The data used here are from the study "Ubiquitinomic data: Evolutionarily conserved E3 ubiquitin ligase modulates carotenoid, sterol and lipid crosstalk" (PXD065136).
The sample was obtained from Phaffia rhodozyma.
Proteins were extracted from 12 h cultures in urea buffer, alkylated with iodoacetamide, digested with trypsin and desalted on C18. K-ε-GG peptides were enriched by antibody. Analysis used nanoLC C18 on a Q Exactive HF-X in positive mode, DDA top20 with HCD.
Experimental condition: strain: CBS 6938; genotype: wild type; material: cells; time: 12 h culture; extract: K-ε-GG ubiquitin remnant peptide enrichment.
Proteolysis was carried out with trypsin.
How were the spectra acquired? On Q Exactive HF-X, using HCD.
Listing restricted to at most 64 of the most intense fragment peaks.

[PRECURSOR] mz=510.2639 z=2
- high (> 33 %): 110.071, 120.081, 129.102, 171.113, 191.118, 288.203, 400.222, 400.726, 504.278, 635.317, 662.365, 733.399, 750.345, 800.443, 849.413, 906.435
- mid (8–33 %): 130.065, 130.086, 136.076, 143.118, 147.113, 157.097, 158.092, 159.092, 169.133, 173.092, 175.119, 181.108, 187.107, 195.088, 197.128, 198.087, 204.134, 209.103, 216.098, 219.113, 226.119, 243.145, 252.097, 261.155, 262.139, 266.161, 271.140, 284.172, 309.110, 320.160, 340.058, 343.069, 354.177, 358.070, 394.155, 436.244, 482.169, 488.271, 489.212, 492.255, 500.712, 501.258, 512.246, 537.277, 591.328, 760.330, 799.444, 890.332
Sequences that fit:
  LGVDMK(+114.04)DK (confidence 99%)
Calculated monoisotopic mass: 1018.5117 Da
Error: +1.5 ppm
Explained intensity: 34%
Backbone bonds with an ion: 7 of 7
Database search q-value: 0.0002
From protein: Nicotinate phosphoribosyltransferase (A0A0F7SKF2)
Position in protein: 300-307
Residues whose order the peaks leave open: none
Peak identities: 129.102 y1-H2O | 130.086 y1-NH3 | 143.118 a2 | 147.113 y1 | 171.113 b2 | 262.139 y2 | 489.212 internal DMK(+114.04) | 501.258 parent-H2O²⁺ | 504.278 y3 | 635.317 y4 | 750.345 y5 | 849.413 y6 | 906.435 y7